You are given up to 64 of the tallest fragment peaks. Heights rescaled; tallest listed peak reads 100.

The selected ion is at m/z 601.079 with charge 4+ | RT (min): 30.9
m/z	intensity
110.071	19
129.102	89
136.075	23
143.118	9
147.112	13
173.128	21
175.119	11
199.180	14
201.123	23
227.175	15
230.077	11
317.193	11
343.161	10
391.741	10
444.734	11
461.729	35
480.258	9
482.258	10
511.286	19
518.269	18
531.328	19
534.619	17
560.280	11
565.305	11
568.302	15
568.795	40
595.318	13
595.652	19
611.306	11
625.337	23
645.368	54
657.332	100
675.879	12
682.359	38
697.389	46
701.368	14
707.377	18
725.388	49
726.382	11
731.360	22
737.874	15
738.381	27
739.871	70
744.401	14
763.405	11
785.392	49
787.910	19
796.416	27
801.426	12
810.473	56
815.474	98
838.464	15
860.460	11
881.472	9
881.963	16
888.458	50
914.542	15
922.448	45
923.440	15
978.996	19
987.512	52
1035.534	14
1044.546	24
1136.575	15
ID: LSVKPN[Deamidated]GILDNLTLHQPNEAAR (highly likely, 90%)
Theoretical neutral mass: 2400.2761 Da; Intensity explained: 56%; Backbone bonds with an ion: 18 of 21; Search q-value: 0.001; Source protein: Multifunctional fusion protein (fabZ, F0RCQ3)
Fragment annotation:
110.071	19	imm H
129.102	89	?
136.075	23	?
143.118	9	?
147.112	13	?
173.128	21	a2
175.119	11	y1
199.180	14	internal-IL-CO
201.123	23	b2
227.175	15	internal-IL
230.077	11	internal-DN
317.193	11	y3
343.161	10	internal-LDN
391.741	10	?
444.734	11	?
461.729	35	y8(2+)
480.258	9	internal-TLHQ
482.258	10	?
511.286	19	b10-NH3(2+)
518.269	18	y9(2+)
531.328	19	?
534.619	17	?
560.280	11	y5
565.305	11	?
568.302	15	b11-NH3(2+)
568.795	40	y10(2+)
595.318	13	?
595.652	19	?
611.306	11	internal-PN[Deamidated]GILD
625.337	23	y11(2+)
645.368	54	?
657.332	100	y6
675.879	12	?
682.359	38	y12(2+)
697.389	46	b7
701.368	14	y19(3+)
707.377	18	?
725.388	49	?
726.382	11	?
731.360	22	y13-NH3(2+)
737.874	15	?
738.381	27	?
739.871	70	y13(2+)
744.401	14	?
763.405	11	y21(3+)
785.392	49	y7
787.910	19	?
796.416	27	y14(2+)
801.426	12	?
810.473	56	b8
815.474	98	?
838.464	15	?
860.460	11	?
881.472	9	y16(2+)
881.963	16	?
888.458	50	?
914.542	15	?
922.448	45	y8
923.440	15	?
978.996	19	y18-NH3(2+)
987.512	52	y18(2+)
1035.534	14	y9
1044.546	24	?
1136.575	15	y10

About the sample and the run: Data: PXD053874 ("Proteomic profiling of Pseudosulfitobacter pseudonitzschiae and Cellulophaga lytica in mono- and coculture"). The study's record names Cellulophaga lytica and Pseudosulfitobacter pseudonitzschiae. Sample details: material: cells from agar colonies; medium: RMAR agar (1.2% agar). Peptides were produced with trypsin as the protease. The instrument was Orbitrap Exploris 480, and the fragmentation method was HCD.